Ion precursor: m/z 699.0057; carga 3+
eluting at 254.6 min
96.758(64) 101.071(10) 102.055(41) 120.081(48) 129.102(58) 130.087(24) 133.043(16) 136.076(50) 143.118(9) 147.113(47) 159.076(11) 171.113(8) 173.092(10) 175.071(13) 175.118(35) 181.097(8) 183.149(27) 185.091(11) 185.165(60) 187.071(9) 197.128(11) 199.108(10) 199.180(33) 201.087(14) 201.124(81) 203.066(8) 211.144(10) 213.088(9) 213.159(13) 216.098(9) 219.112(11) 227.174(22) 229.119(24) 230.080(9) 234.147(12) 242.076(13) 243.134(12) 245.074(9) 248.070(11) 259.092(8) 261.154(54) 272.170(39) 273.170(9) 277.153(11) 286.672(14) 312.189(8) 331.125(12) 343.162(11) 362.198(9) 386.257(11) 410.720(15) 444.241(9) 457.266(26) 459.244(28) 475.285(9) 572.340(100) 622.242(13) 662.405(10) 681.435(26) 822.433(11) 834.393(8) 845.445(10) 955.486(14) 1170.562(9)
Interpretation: DSGAQYLVAEESC[Carbamidomethyl]IPTINK (prob. 99%)
Chemical formula: C89H143N23O33S; Monoisotopic mass: 2093.9939 Da; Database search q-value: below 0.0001
Assigned peaks: 101.07 Imm-Q, 102.06 Imm-E, 129.10 y1-H2O, 130.09 y1-NH3, 133.04 Imm-C(cam), 136.08 Imm-Y, 147.11 y1, 175.07 a2, 203.07 b2, 216.10 int. SGA, 242.08 b3-H2O, 261.15 y2, 286.67 y5++, 312.19 int. IPT, 331.13 b4, 475.29 y4, 572.34 y5, 622.24 b6, 834.39 b8, 845.45 y7

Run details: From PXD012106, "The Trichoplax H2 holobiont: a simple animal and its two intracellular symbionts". Sampled organism(s): Trichoplax sp. H2. Sample details: material: whole animals. The proteins underwent trypsin digestion. Fragment spectra were generated by HCD and measured on Q Exactive.